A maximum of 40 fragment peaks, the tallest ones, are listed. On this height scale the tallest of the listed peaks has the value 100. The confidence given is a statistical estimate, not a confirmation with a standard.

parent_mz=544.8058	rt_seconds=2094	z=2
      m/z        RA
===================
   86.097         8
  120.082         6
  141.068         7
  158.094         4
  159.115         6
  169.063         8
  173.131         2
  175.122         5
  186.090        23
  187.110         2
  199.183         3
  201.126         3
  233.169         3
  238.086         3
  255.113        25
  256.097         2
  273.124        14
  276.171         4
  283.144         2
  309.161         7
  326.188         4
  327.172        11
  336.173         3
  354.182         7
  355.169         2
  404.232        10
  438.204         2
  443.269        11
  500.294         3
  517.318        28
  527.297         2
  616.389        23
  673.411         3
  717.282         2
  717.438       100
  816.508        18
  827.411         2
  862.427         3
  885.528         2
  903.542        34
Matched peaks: 175.12 is y(1) +R; 276.17 is y(2) +T; 404.23 is y(3) +Q; 517.32 is y(4) +L; 616.39 is y(5) +V; 717.44 is y(6) +T; 816.51 is y(7) +V; 903.54 is y(8) +S; 186.09 is b(2) +AN; 273.12 is b(3) +S; 500.29 is y(4)-NH3; 885.53 is y(8)-H2O; 443.27 is y(8)-H2O^2; 169.06 is b(2)-NH3; 255.11 is b(3)-H2O; 256.10 is b(3)-NH3; 354.18 is b(4)-H2O; 355.17 is b(4)-NH3; 158.09 is a(2); 159.12 is internal-SV-CO; 173.13 is internal-VT-CO; 187.11 is internal-SV; 201.13 is internal-VT; 86.10 is imm(L/I)
First choice: ANSVTVLQTR
Certainty: 99%
Also possible: none found
Modified residues: none; Monoisotopic mass: 1087.5986 Da

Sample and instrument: Organism(s): Arabidopsis thaliana. Sample conditions: genotype: DCS3 overexpression (HA tag); treatment: immunoprecipitation bait DCS3 (HA tag). Proteolysis was carried out with trypsin. Fragmentation was carried out by HCD, with Orbitrap Fusion as the instrument.